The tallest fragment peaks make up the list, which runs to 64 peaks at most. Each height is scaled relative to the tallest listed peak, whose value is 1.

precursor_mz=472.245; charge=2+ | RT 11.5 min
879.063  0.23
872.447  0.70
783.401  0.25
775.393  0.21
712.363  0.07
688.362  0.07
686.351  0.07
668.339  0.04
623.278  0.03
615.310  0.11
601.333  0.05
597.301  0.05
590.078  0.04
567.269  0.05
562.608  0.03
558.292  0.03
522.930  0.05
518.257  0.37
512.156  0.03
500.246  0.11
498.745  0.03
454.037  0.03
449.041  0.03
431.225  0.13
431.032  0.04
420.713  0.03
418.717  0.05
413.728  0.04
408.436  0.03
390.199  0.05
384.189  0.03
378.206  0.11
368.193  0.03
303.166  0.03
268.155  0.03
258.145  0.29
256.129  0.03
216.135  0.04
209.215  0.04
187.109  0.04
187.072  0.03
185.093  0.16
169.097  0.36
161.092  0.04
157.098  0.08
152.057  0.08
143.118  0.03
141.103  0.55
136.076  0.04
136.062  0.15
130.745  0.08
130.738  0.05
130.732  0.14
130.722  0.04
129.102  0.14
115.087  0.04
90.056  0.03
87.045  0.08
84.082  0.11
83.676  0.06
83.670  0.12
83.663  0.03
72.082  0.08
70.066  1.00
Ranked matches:
* APSSSKQPAA (99%)
Molecular formula: C39H66N12O15; Theoretical neutral mass: 942.4771 Da; Intensity explained: 62%; Bond coverage: 8 of 9; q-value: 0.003; Precursor neutral mass: 942.475 Da; Order not shown by the fragments: S5-K6
Ion assignments: 90.056 is y1 +A, 161.092 is y2 +A, 258.145 is y3 +P, 601.333 is y6 +SKQ, 688.362 is y7 +S, 775.393 is y8 +S, 872.447 is y9 +P, 169.097 is b2 +AP, 256.129 is b3 +S, 558.292 is b6 +SSK, 686.351 is b7 +Q, 783.401 is b8 +P, 368.193 is y4-H2O, 668.339 is b7-H2O, 418.717 is b9-H2O^2, 141.103 is a2, 157.098 is int. PS-CO, 185.093 is int. PS, 216.135 is int. SK, 303.166 is int. SSK, 390.199 is int. SSSK, 431.225 is int. SSKQ, 615.310 is int. PSSSKQ, 70.066 is Imm-P, 84.082 is Imm-K-NH3

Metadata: Sampled organism(s): Homo sapiens. Sample conditions: material: ovarian tumor tissue; clinical group: high-grade serous ovarian carcinoma; extract: MHC class I immunoprecipitated peptides (W6/32). The peptides went into the measurement without being digested by a protease. The mass spectrometer was Q Exactive HF.